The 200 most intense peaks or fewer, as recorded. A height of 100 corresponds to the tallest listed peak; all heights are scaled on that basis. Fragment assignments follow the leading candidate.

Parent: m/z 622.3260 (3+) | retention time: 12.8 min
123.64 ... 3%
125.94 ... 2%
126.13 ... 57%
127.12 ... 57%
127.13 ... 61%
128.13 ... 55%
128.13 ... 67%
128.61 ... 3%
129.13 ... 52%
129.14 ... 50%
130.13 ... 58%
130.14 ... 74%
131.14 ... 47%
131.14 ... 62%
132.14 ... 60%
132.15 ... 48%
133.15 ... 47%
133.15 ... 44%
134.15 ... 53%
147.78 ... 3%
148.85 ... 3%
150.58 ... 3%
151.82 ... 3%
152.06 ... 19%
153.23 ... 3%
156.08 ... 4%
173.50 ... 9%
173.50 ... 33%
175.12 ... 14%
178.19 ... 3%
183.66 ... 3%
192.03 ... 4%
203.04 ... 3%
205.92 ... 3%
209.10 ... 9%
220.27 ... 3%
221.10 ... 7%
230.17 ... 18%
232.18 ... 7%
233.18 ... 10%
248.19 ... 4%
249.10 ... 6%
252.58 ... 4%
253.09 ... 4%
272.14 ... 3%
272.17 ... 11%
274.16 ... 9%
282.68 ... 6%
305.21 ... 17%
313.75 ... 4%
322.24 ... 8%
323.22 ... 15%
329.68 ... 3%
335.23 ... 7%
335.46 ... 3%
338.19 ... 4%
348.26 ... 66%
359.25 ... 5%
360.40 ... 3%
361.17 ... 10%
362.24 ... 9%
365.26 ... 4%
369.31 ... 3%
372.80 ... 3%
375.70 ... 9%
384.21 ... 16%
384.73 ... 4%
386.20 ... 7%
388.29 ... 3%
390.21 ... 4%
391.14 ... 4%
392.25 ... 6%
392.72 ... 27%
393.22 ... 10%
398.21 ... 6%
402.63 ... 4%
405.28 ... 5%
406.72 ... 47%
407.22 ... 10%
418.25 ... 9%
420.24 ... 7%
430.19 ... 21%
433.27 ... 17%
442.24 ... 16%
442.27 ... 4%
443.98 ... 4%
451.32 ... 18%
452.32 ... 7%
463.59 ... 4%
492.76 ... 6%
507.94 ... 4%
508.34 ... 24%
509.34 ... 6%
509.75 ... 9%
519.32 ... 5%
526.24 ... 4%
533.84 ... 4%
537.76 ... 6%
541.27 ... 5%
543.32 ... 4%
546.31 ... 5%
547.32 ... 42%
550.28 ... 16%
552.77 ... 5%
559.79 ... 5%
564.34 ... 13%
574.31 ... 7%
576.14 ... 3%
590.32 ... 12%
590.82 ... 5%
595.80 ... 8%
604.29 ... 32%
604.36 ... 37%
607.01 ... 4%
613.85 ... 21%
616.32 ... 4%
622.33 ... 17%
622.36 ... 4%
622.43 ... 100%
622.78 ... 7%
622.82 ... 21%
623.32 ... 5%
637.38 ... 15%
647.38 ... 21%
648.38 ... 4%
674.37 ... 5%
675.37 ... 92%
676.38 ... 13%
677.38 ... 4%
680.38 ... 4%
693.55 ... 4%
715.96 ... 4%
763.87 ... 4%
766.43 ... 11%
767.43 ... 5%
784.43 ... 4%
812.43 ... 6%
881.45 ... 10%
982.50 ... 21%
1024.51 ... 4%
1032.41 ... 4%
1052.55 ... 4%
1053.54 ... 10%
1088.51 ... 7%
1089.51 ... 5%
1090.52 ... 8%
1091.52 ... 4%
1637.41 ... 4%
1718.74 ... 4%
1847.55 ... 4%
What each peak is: y1 +K[+304.2071] at 451.32 | y2 +G at 508.34 | y3 +E at 637.38 | y4 +E at 766.43 | y5 +D at 881.45 | y6 +T at 982.50 | y7 +A at 1053.54 | y8++ +H at 595.80 | b1 +[+304.2071]-G at 362.24 | b2 +A at 433.27 | b3 +N at 547.32 | b4 +Q at 675.37 | b5 +H at 812.43 | b5++ at 406.72 | b6++ +A at 442.24 | b7++ +T at 492.76 | b8++ +D at 550.28 | b5-NH3++ at 398.21 | b8-H2O++ at 541.27 | a2 at 405.28 | a3 at 519.32 | a4 at 647.38 | a5 at 784.43 | precursor-H2O+++ at 616.32 | precursor+++ at 622.33 | whole tag at 305.21 | tag reporter at 126.13 | tag reporter at 127.12 | tag reporter at 127.13 | tag reporter at 128.13 | tag reporter at 128.13 | tag reporter at 129.13 | tag reporter at 129.14 | tag reporter at 130.13 | tag reporter at 130.14 | tag reporter at 131.14 | tag reporter at 131.14 | tag reporter at 132.14 | tag reporter at 132.15 | tag reporter at 133.15 | tag reporter at 133.15 | tag reporter at 134.15 | b5++ isotope at 407.22 | y1 isotope at 452.32 | y2 isotope at 509.34 | a4 isotope at 648.38 | b4 isotope at 676.38 | b4 2nd isotope at 677.38 | y4 isotope at 767.43
Possible identities:
- [+304.2071]-GANQHATDEEGK[+304.2071]	99%
Formula: C65[13C]14H127N19[15N]4O28 | Calculated mass: 1863.9572 Da | Error: -0.6 ppm | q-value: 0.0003 | Precursor neutral mass: 1863.956 Da | Order not fixed by the main ion series: none

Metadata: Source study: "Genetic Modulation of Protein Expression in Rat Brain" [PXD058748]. In terms of species, the sample is from Rattus norvegicus. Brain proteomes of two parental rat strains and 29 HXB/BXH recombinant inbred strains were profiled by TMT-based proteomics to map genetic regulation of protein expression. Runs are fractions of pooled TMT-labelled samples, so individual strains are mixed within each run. Sample details: material: whole brain. Protein digestion was performed with trypsin. Data were collected with HCD fragmentation on Orbitrap Fusion.